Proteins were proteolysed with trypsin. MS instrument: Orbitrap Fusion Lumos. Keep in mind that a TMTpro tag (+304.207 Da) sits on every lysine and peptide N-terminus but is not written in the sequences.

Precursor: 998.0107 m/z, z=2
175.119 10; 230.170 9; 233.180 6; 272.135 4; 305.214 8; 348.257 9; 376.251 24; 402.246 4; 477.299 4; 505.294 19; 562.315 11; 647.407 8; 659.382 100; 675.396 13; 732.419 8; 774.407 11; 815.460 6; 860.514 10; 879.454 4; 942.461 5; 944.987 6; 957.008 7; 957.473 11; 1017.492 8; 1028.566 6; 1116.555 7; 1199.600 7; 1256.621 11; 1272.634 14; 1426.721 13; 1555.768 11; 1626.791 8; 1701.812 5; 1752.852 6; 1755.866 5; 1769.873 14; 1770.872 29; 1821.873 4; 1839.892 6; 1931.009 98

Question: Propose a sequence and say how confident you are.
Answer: AEGLGM[Oxidation]VNEDGTVINR
Match confidence: confident, 99%

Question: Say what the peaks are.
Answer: {"175.119": "y1", "272.135": "y2-NH3", "305.214": "whole tag", "348.257": "a1", "376.251": "b1", "402.246": "y3", "477.299": "a2", "505.294": "b2", "562.315": "b3", "647.407": "a4", "659.382": "y6", "675.396": "b4", "732.419": "b5", "774.407": "y7", "815.460": "b6-CH4SO", "879.454": "b6", "1017.492": "y9", "1028.566": "b8-CH4SO", "1116.555": "y10", "1199.600": "y11-CH4SO", "1256.621": "y12-CH4SO", "1272.634": "b10-CH4SO", "1426.721": "y14-CH4SO", "1555.768": "y15-CH4SO"}

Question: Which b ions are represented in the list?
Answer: b1, b2, b3, b4, b5 and b6.

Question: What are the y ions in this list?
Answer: y1, y3, y6, y7, y9 and y10.

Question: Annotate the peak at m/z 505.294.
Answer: The peak at m/z 505.294 belongs to b2, i.e. the first 2 residues (AE), charge 1+.